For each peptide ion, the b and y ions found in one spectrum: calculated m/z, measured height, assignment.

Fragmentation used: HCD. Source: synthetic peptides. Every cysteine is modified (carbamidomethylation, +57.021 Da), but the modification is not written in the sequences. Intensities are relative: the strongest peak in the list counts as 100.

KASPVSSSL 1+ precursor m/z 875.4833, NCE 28
219.13	3	y2
287.17	11	b3
393.20	4	y4
483.29	40	b5
570.32	24	b6
589.32	100	y6
657.36	33	b7
676.35	36	y7
744.39	27	b8
747.39	7	y8

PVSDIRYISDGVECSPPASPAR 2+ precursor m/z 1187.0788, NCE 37
175.12	14	y1
197.13	6	b2
284.16	6	b3
343.21	8	y3
399.19	15	b4
430.24	4	y4
512.27	4	b5
598.33	3	y6
668.37	7	b6
695.38	24	y7
782.42	7	y8
942.45	11	y9
987.99	100	y18^2
1071.49	8	y10
1146.58	48	b10
1227.58	70	y12
1342.61	3	y13
1429.64	16	y14
1431.71	6	b13
1542.72	7	y15
1678.77	6	b15
1705.79	13	y16

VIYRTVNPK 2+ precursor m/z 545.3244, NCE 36
147.11	17	y1
213.16	9	b2
244.17	66	y2
358.21	6	y3
439.25	2	y7^2
495.79	6	y8^2
532.32	8	b4
558.32	4	y5
633.37	14	b5
714.43	4	y6
732.44	18	b6
846.48	100	b7
877.49	32	y7
990.57	8	y8

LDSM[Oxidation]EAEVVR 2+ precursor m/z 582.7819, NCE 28
175.12	24	y1
229.12	49	b2
274.19	20	y2
316.15	14	b3
373.26	28	y3
425.21	21	y7^2
463.19	11	b4
468.73	77	y8^2
502.30	37	y4
526.24	9	y9^2
573.34	70	y5
592.23	8	b5
663.27	4	b6
702.38	100	y6
849.41	20	y7
936.45	63	y8
1051.47	48	y9

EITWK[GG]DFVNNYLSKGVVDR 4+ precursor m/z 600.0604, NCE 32
175.12	22	y1
243.13	21	b2
290.15	5	y2
337.20	5	y6^2
344.18	3	b3
380.72	10	y7^2
389.21	13	y3
437.26	16	y8^2
488.28	4	y4
518.79	21	y9^2
545.30	48	y5
575.81	25	y10^2
623.33	21	y15^3
632.84	100	y11^2
673.40	17	y6
682.37	49	y12^2
685.35	18	y16^3
719.04	19	y17^3
755.90	25	y13^2
760.43	55	y7
772.40	3	b5
813.42	48	y14^2
873.52	34	y8
934.49	26	y15^2
1036.58	10	y9
1134.59	4	y18^2
1150.62	5	y10
1264.66	5	y11

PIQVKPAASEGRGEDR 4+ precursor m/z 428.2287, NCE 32
175.12	27	y1
211.14	10	b2
290.15	5	y2
339.20	25	b3
345.17	13	y6^2
382.18	12	y11^3
424.88	3	y12^3
438.27	3	b4
453.21	6	y8^2
457.90	1	y13^3
476.21	4	y4
488.73	21	y9^2
500.59	2	y14^3
524.24	30	y10^2
538.28	6	y15^3
566.37	1	b5
572.77	100	y11^2
636.82	18	y12^2
686.35	15	y13^2
689.33	1	y6
750.38	3	y14^2

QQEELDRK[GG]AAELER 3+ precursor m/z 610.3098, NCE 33
175.12	21	y1
257.12	2	b2
304.16	4	y2
417.25	12	y3
543.80	28	y8^2
546.29	15	y4
601.32	45	y9^2
617.33	34	y5
642.32	9	b10^2
657.86	49	y10^2
688.36	16	y6
722.38	58	y11^2
786.90	100	y12^2
850.93	12	y13^2
899.42	5	b7
930.50	4	y7

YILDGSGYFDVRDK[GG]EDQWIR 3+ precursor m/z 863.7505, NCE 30
175.12	4	y1
277.15	34	b2
390.24	2	b3
505.27	3	b4
602.34	14	y4
680.34	2	y9^2
717.37	1	y5
729.88	32	y10^2
787.39	5	y11^2
846.41	1	y6
860.92	10	y12^2
942.46	7	y13^2
970.97	22	y14^2
1014.48	13	y15^2
1042.99	58	y16^2
1088.55	4	y7
1100.51	58	y17^2
1157.05	100	y18^2
1213.59	4	y19^2

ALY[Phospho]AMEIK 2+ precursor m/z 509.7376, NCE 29
147.11	12	y1
185.13	19	b2
260.20	21	y2
389.24	6	y3
428.16	17	b3
474.22	42	y7^2
499.20	11	b4
520.28	8	y4
591.32	23	y5
630.24	4	b5
759.28	6	b6
834.35	100	y6
947.43	8	y7

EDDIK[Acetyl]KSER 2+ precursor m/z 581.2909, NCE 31
175.12	38	y1
245.08	6	b2
304.16	11	y2
345.20	26	y5^2
360.10	34	b3
391.19	67	y3
401.74	43	y6^2
459.26	73	y7^2
473.19	7	b4
516.77	38	y8^2
519.29	95	y4
643.29	6	b5
689.39	100	y5
802.48	18	y6
858.42	2	b7
917.51	17	y7
987.46	2	b8
1032.53	2	y8

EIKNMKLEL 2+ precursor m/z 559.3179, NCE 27
132.10	28	y1
243.13	100	b2
261.14	21	y2
371.23	6	b3
372.71	4	b6^2
374.23	6	y3
429.25	5	b7^2
438.25	57	y7^2
485.27	27	b4
493.77	39	b8^2
494.80	18	y8^2
502.32	9	y4
616.31	18	b5
633.36	13	y5
744.41	19	b6
747.41	34	y6
857.49	20	b7
875.50	37	y7

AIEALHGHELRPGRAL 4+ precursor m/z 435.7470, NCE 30
132.10	9	y1
185.13	15	b2
203.14	1	y2
257.16	2	y5^2
314.17	5	b3
335.21	3	y6^2
385.21	2	b4
391.75	39	y7^2
409.89	2	b11^3
414.90	58	y11^3
452.59	22	y12^3
456.27	4	y8^2
476.27	27	y13^3
513.28	100	b14^3
519.29	69	y14^3
524.80	14	y9^2
536.96	2	b15^3
553.31	86	y10^2
556.98	15	y15^3
614.33	2	b11^2
621.84	63	y11^2
678.39	16	y12^2
713.90	9	y13^2
778.43	3	y14^2

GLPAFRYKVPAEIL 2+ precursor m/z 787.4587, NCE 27
132.10	4	y1
171.11	13	b2
245.19	12	y2
268.17	8	b3
339.20	4	b4
374.23	4	y3
486.27	2	b5
516.80	5	b9^2
542.32	100	y5
565.33	3	b10^2
600.85	5	b11^2
618.36	1	y10^2
641.39	15	y6
642.37	10	b6
665.37	47	b12^2
702.41	87	y12^2
721.91	80	b13^2
758.95	2	y13^2
769.48	2	y7
805.44	5	b7
932.55	2	y8
933.53	19	b8
1032.60	91	b9
1088.65	2	y9
1200.69	6	b11
1235.71	2	y10
1306.75	2	y11
1329.73	9	b12
1403.80	6	y12